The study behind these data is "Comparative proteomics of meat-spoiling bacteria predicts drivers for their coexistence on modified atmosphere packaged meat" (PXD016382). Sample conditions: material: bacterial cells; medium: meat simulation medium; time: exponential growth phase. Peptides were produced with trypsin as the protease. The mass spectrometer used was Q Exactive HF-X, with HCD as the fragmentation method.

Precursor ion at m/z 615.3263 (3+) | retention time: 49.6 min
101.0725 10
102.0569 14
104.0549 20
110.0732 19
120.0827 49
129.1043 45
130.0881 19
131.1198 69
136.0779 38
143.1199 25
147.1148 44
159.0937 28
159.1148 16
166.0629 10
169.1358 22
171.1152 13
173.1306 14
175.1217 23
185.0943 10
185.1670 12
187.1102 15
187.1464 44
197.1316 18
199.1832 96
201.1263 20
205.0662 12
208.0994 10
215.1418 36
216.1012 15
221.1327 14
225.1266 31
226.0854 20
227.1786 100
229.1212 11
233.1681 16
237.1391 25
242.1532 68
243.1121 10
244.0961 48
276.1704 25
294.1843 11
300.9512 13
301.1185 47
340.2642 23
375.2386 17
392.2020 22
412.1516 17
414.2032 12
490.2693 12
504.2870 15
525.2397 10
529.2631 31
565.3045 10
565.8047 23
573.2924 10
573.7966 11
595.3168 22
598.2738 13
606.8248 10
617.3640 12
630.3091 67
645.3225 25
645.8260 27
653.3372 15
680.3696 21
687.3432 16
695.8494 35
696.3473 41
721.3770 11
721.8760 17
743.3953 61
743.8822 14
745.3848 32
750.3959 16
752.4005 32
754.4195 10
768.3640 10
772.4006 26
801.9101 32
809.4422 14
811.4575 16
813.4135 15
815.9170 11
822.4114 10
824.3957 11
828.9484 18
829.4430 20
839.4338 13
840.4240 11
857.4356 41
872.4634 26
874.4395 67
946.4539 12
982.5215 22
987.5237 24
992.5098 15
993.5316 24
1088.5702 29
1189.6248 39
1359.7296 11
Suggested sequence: IQNEGLTTLMITHNMK
Conf.: 99%
Modifications: none
Calculated mass: 1842.9332 Da
Measured neutral mass: 1842.957 Da
Residues whose order the peaks leave open: I1-Q2, N3-E4, G5-L6, N14-M15
What each peak is: 101.07: imm(Q) | 102.06: imm(E) | 104.05: imm(M) | 110.07: imm(H) | 129.10: y1-H2O | 130.09: y1-NH3 | 147.11: y1 | 225.13: b2-NH3 | 242.15: b2 | 301.12: internal NEG | 392.20: y3 | 414.20: internal NEGL | 525.24: b5-NH3 | 529.26: y4 | 595.32: y10^2+ | 630.31: y5 | 680.37: y12^2+ | 743.40: y6 | 801.91: y14^2+ | 839.43: b8-H2O | 840.42: b8-NH3 | 874.44: y7 | 987.52: y8 | 1088.57: y9 | 1189.62: y10 | 1359.73: y12